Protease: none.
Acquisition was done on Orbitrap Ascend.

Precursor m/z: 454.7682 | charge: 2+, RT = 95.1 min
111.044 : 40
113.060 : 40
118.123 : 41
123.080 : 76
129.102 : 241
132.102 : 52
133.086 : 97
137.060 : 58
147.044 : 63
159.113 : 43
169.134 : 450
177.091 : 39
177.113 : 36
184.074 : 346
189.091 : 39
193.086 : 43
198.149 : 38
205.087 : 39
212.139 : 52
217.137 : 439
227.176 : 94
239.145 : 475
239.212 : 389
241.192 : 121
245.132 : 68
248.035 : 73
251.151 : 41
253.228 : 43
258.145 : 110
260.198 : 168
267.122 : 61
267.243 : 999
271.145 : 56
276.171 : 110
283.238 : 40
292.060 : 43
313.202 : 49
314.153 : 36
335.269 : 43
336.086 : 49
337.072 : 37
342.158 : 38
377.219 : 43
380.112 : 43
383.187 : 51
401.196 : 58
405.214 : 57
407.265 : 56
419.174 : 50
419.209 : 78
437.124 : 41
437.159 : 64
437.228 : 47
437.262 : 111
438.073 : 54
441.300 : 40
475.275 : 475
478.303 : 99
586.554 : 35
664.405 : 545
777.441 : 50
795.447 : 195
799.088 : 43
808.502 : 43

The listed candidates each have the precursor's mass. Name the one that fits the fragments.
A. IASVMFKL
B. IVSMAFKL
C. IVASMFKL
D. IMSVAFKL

Answer: D
Count of matched b and y ions: 5 for A, 6 for B, 5 for C and 8 for D.

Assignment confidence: 99%
Interpreted peaks: 132.102 is y1, 260.198 is y2, 407.265 is y3, 478.303 is y4, 664.405 is y6, 795.447 is y7, 245.132 is b2, 777.441 is b7, 314.153 is b3-H2O, 217.137 is a2, 258.145 is internal SVA, 405.214 is internal SVAF